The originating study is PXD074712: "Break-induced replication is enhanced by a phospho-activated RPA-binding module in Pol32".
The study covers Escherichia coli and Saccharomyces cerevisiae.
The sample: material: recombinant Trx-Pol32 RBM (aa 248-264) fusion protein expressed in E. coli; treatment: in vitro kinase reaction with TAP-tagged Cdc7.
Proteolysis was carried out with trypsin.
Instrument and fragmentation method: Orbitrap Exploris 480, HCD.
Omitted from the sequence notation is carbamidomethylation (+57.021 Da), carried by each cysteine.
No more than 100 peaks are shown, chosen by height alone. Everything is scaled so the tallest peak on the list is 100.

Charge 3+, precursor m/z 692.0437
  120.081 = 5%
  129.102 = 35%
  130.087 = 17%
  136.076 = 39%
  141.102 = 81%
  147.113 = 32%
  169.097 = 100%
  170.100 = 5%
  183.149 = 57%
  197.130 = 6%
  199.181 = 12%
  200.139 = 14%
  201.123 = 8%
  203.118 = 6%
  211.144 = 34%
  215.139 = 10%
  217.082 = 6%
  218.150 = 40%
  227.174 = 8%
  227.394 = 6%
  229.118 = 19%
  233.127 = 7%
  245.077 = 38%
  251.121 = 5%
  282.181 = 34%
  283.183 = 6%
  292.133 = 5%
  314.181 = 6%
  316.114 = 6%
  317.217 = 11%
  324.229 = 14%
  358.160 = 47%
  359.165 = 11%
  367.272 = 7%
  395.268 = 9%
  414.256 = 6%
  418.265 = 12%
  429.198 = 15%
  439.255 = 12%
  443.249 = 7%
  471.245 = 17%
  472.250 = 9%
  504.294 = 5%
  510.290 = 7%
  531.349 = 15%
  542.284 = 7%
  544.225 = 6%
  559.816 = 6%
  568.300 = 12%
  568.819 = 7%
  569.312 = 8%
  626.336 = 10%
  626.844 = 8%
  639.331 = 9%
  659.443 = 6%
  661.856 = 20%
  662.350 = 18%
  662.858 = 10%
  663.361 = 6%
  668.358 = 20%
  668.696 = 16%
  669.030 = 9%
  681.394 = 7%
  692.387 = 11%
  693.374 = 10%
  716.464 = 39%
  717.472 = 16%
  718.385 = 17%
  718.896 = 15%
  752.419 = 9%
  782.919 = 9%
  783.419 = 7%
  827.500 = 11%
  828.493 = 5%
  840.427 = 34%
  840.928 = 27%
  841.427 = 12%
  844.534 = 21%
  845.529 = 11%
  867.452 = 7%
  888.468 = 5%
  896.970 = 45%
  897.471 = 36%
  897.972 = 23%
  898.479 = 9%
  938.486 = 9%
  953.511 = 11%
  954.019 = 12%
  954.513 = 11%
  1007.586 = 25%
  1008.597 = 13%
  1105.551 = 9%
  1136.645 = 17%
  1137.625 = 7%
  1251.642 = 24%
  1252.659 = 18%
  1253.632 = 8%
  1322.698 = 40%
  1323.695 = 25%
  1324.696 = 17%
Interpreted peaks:
* 169.097 = b2+
* 141.102 = a2+
* 183.149 = internal-PI-CO
* 358.160 = internal-LDE
* 896.970 = y16++
* 1322.698 = y12+
* 218.150 = y2+
* 136.076 = imm. Y
* 716.464 = y7+
* 245.077 = internal-DE
* 897.471 = y16++ M+1
* 129.102 = y1-H2O+
* 211.144 = internal-PI
* 840.427 = y15++
* 282.181 = b3+
* 147.113 = y1+
* 840.928 = y15++ M+1
* 1323.695 = y12+ M+1
* 1007.586 = y9+
* 1251.642 = y11+
* 897.972 = y16++ M+2
* 844.534 = y8+
* 668.358 = y18+++
* 661.856 = y12++
* 229.118 = internal-LD
* 718.385 = y13++
* 130.087 = y1-NH3+
* 1136.645 = y10+
* 471.245 = internal-ILDE
* 1324.696 = y12+ M+2
* 668.696 = y18+++ M+1
* 717.472 = y7+ M+1
* 531.349 = y5+
* 429.198 = internal-DEIA
* 200.139 = y2-H2O+
* 324.229 = internal-PIL
* 1008.597 = y9+ M+1
* 954.019 = y17++ M+1
* 439.255 = internal-PILD
* 418.265 = y4+
* 199.181 = internal-IL-CO
* 841.427 = y15++ M+2
* 568.300 = internal-PILDE
* 827.500 = y8-NH3+
* 359.165 = internal-LDE M+1
* 317.217 = y3+
* 954.513 = y17++ M+2
* 953.511 = y17++
* 215.139 = internal-LT
* 626.336 = y11++
* 395.268 = b4+
* 669.030 = y18+++ M+2
* 898.479 = y16++ M+3
* 938.486 = b9+
* 472.250 = internal-ILDE M+1
* 639.331 = b6+
* 752.419 = b7+
* 782.919 = y14++
* 227.174 = internal-IL
* 201.123 = y2-NH3+
* 510.290 = b5+
* 783.419 = y14++ M+1
* 367.272 = a4+
* 568.819 = y10++
* 659.443 = y6+
* 314.181 = internal-QGK
* 559.816 = y10-H2O++
* 283.183 = b3+ M+1
* 197.130 = internal-LT-H2O
* 217.082 = internal-DE-CO
* 316.114 = internal-ADE
* 414.256 = y8-NH3++
* 888.468 = y16-NH3++
* 504.294 = y9++
* 170.100 = b2+ M+1
Best hit: APILDEIADEYQGKLTVAK - firm, 99%
Formula: C93H152N22O31
Calculated mass: 2073.0994 Da
Error: +4.8 ppm
Bond coverage: 18 of 18
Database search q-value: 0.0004
Source protein: Thioredoxin 1 (trxA, P0AA27)
Protein positions: 40-58
Peptide ends: one end was not made by the enzyme